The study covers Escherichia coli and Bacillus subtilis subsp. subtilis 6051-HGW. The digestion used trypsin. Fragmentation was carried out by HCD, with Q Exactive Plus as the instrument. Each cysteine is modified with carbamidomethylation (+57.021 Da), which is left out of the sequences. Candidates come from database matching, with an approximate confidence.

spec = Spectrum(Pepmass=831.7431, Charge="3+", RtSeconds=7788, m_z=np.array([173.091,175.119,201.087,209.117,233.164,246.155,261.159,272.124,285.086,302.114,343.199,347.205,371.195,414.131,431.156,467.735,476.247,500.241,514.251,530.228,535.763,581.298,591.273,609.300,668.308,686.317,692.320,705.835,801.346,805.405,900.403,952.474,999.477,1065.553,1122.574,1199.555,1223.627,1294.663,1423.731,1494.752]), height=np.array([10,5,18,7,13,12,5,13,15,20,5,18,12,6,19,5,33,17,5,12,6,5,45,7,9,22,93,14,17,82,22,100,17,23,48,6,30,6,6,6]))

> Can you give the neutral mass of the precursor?
2492.207 Da, from (m/z − 1.00728) × 3.

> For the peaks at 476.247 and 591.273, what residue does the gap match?
A difference of 115.026 is observed; it matches aspartate (D), residue mass 115.027.

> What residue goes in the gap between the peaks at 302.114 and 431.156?
The interval measures 129.042 and matches glutamate (E), residue mass 129.043.

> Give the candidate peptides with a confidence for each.
WDEVGVDVVAEATGLFLTDETAR
Est. probability: 99%

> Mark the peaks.
175.12 -> y1, 246.16 -> y2, 347.21 -> y3, 476.25 -> y4, 591.27 -> y5, 692.32 -> y6, 805.41 -> y7, 952.47 -> y8, 1065.55 -> y9, 1122.57 -> y10, 1223.63 -> y11, 1294.66 -> y12, 1494.75 -> y14, 302.11 -> b2, 431.16 -> b3, 530.23 -> b4, 686.32 -> b6, 801.35 -> b7, 900.40 -> b8, 999.48 -> b9, 1199.56 -> b11, 467.74 -> y8-H2O 2+, 668.31 -> b6-H2O, 173.09 -> internal-AT, 201.09 -> internal-AE, 233.16 -> internal-LF-CO, 261.16 -> internal-LF, 272.12 -> internal-GVD, 343.20 -> internal-ATGL, 371.20 -> internal-VGVD